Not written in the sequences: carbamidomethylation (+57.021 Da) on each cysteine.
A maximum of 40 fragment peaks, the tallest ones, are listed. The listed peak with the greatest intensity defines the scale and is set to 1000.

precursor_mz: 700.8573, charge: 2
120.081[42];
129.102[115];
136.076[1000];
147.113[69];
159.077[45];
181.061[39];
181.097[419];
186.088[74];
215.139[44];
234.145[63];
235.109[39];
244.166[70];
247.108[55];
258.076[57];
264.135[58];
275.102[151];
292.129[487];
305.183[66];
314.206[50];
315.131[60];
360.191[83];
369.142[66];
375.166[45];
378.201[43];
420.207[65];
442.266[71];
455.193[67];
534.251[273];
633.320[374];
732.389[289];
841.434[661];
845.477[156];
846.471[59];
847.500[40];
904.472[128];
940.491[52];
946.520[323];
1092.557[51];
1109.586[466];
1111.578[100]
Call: YQYTLVVNDASK - 99%
Theoretical neutral mass: 1399.6983 Da
Error: +1.2 ppm
Backbone bonds with an ion: 10 of 11
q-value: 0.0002
Protein's organism: Candida albicans
Precursor neutral mass: 1399.700 Da
Order taken from the database: Y1-Q2
Fragment ions: 136.076 is imm Y | 292.129 is b2 | 1109.586 is y10 | 633.320 is y6 | 946.520 is y9 | 732.389 is y7 | 534.251 is y5 | 845.477 is y8 | 275.102 is b2-NH3 | 129.102 is y1-H2O | 360.191 is int YTL-H2O | 147.113 is y1 | 455.193 is b3 | 305.183 is y3 | 420.207 is y4 | 234.145 is y2 | 264.135 is a2 | 1092.557 is y10-NH3 | 314.206 is int TLV | 159.077 is int AS | 215.139 is int TL | 378.201 is int YTL

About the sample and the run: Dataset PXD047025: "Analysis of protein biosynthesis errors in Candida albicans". In terms of species, the sample is from Candida albicans. The sample: strain: T0; genotype: wild type; material: cells; medium: YPD; time: exponential phase (OD 1.0-1.5). Digestion of the proteins employed trypsin. Mass spectrometer: Q Exactive.